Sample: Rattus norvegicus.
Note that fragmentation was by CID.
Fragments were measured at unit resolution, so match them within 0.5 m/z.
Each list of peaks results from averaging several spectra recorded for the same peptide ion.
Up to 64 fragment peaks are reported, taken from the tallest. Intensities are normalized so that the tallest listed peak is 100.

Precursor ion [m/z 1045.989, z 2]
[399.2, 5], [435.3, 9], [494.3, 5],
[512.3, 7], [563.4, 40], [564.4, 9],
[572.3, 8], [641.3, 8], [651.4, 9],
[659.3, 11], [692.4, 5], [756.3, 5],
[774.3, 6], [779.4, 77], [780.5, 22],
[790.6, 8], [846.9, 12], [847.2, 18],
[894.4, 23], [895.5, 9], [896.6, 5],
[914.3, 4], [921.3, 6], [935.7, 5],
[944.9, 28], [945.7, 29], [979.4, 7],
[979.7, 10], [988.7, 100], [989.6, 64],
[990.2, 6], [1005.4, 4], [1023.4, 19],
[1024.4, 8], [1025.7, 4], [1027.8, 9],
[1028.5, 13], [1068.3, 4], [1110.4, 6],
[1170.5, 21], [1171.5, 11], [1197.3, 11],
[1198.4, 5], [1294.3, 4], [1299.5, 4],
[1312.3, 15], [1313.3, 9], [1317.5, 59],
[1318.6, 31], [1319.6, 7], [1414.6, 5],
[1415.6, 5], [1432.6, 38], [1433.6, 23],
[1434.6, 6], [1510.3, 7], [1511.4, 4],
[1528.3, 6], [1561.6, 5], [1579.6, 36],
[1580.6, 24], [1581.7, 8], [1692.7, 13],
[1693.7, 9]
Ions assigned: y4 at 563.4; y5 at 692.4; y6 at 779.4; y7 at 894.4; y8 at 1023.4; y9 at 1170.5; y10 at 1317.5; y11 at 1432.6; y12 at 1579.6; y12^2+ at 790.6; y13 at 1692.7; y13^2+ at 847.2; y15^2+ at 944.9; y16^2+ at 988.7; b4 at 399.2; b6 at 659.3; b7 at 774.3; b8 at 921.3; b9 at 1068.3; y8-H2O at 1005.4; y10-H2O at 1299.5; y11-H2O at 1414.6; y12-H2O at 1561.6; y16-H2O^2+ at 979.4; b5-H2O at 494.3; b6-H2O at 641.3; b7-H2O at 756.3; y4 isotope at 564.4; y6 isotope at 780.5; y7 isotope at 895.5; y8 isotope at 1024.4; y9 isotope at 1171.5; y10 isotope at 1318.6; y11 isotope at 1433.6; y12 isotope at 1580.6; y13 isotope at 1693.7
Putative peptide: DSPVLFDFFEDSEPYRK (confidence 99%)
Calculated monoisotopic mass: 2089.9633 Da
Share of listed intensity explained: 71%
Bonds covered: 12 of 16